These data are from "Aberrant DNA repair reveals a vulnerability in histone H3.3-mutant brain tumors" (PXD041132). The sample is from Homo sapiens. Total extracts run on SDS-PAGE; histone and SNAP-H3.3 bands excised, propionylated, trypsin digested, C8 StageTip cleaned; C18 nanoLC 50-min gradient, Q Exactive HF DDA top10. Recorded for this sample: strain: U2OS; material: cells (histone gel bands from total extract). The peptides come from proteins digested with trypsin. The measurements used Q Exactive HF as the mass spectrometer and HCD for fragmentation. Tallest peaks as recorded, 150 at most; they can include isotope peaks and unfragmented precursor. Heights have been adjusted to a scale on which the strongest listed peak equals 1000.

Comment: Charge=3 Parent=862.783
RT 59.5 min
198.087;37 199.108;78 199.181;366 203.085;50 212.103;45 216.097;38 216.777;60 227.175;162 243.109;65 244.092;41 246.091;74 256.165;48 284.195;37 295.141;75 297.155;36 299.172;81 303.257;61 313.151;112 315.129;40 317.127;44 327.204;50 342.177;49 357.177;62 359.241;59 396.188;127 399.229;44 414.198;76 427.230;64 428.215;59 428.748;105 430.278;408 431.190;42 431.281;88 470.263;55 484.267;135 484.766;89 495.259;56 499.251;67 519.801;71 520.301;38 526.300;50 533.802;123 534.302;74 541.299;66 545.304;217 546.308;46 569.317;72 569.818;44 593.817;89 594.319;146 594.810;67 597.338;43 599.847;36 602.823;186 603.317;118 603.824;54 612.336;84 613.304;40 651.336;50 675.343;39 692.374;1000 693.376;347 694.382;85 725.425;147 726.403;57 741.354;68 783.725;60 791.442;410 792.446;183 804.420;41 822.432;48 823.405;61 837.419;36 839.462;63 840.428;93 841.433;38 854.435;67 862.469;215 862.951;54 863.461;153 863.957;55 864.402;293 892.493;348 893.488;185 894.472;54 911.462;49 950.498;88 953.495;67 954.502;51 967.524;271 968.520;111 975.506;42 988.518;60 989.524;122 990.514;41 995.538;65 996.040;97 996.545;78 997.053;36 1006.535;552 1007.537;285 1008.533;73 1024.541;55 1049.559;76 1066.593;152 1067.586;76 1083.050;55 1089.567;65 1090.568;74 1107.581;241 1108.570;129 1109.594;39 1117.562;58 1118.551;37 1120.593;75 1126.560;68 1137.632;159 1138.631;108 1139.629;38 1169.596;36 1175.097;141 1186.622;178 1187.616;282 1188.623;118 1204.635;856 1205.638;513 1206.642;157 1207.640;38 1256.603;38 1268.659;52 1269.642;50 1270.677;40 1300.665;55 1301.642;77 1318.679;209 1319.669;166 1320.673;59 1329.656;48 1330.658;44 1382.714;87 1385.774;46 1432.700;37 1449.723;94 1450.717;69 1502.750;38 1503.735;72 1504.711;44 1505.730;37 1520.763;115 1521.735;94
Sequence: LIGDAAK[Propionyl]NQVAMNPTNTVFDAK[Propionyl]R
Chance of being right: 0.90
Competing matches: none in contention
Monoisotopic mass: 2585.3272 Da
Matched intensity: 71%
Bonds covered: 20 of 22
Organism: Homo sapiens
Observed mass: 2585.327 Da
Residues whose order the peaks leave open: K22-R23
Explained peaks: y2 = 359.241 | y3 = 430.278 | y4 = 545.304 | y5 = 692.374 | y6 = 791.442 | y7 = 892.493 | y8 = 1006.535 | y9 = 1107.581 | y10 = 1204.635 | y10²⁺ = 602.823 | y11 = 1318.679 | y12 = 1449.723 | y13 = 1520.763 | b2 = 227.175 | b3 = 284.195 | b4 = 399.229 | b5 = 470.263 | b6 = 541.299 | b7 = 725.425 | b8 = 839.462 | b9 = 967.524 | b9²⁺ = 484.267 | b10 = 1066.593 | b10²⁺ = 533.802 | b11 = 1137.632 | b11²⁺ = 569.317 | b12 = 1268.659 | b13 = 1382.714 | y5-NH3 = 675.343 | y8-H2O = 988.518 | y8-NH3²⁺ = 495.259 | y9-H2O = 1089.567 | y9-NH3 = 1090.568 | y10-H2O = 1186.622 | y10-NH3 = 1187.616 | y10-H2O²⁺ = 593.817 | y11-H2O = 1300.665 | y11-NH3 = 1301.642 | y11-NH3²⁺ = 651.336 | y12-NH3 = 1432.700 | y13-H2O = 1502.750 | y13-NH3 = 1503.735 | b8-NH3 = 822.432 | b9-NH3 = 950.498 | b10-NH3 = 1049.559 | b11-NH3 = 1120.593 | a2 = 199.181 | internal TN-H2O = 198.087 | internal PT = 199.108 | internal AM = 203.085 | internal NP = 212.103 | internal TN = 216.097 | internal NQ = 243.109 | internal GDA = 244.092 | internal MN = 246.091 | internal AK[Propionyl] = 256.165 | internal NPT-H2O = 295.141 | internal K[Propionyl]N = 299.172 | internal NPT = 313.151 | internal GDAA = 315.129 | internal AMN = 317.127 | internal AAK[Propionyl] = 327.204 | internal NQV = 342.177 | internal IGDA = 357.177 | internal PTNT = 414.198 | internal K[Propionyl]NQ = 427.230 | internal K[Propionyl]NQV = 526.300 | y3 iso1 = 431.281 | b9²⁺ iso1 = 484.766 | b10²⁺ iso1 = 534.302 | y4 iso1 = 546.308 | b11²⁺ iso1 = 569.818 | y5 iso1 = 693.376 | y5 iso2 = 694.382 | y6 iso1 = 792.446 | b9 iso1 = 968.520 | y8 iso1 = 1007.537 | y8 iso2 = 1008.533 | b11 iso1 = 1138.631 | b11 iso2 = 1139.629 | y10-NH3 iso1 = 1188.623 | y10 iso1 = 1205.638 | y10 iso2 = 1206.642 | y10 iso3 = 1207.640 | y12 iso1 = 1450.717